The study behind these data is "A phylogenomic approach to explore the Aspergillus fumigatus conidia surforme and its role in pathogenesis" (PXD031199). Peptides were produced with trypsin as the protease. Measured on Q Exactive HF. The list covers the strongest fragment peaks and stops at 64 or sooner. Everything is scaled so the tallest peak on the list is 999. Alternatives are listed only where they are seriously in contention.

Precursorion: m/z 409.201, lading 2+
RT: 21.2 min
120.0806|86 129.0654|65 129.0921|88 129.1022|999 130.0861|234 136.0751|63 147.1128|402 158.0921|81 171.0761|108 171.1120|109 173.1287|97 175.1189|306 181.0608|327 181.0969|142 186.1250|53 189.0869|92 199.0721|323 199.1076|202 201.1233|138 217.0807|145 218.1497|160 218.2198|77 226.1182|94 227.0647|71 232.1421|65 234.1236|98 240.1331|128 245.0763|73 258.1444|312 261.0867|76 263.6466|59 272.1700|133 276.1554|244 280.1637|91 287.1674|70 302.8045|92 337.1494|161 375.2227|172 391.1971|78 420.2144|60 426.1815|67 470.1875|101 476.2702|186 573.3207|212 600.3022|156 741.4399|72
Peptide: EDPTVEK
Probability: 0.99
Formula: C34H56N8O15; Theoretical neutral mass: 816.3865 Da; Explained intensity: 44%; Bonds covered: 5 of 6; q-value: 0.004; Measured neutral mass: 816.387 Da; Peptide ends: one end was not made by the enzyme; Stretches of unproven order: E1-D2
Peak assignments: {"y1-H2O": 129.1022, "y1-NH3": 130.0861, "y1": 147.1128, "a2": 217.0807, "b2-H2O": 227.0647, "b2": 245.0763, "y2-H2O": 258.1444, "y2": 276.1554, "y5++": 287.1674, "y3": 375.2227, "y4": 476.2702, "y5": 573.3207}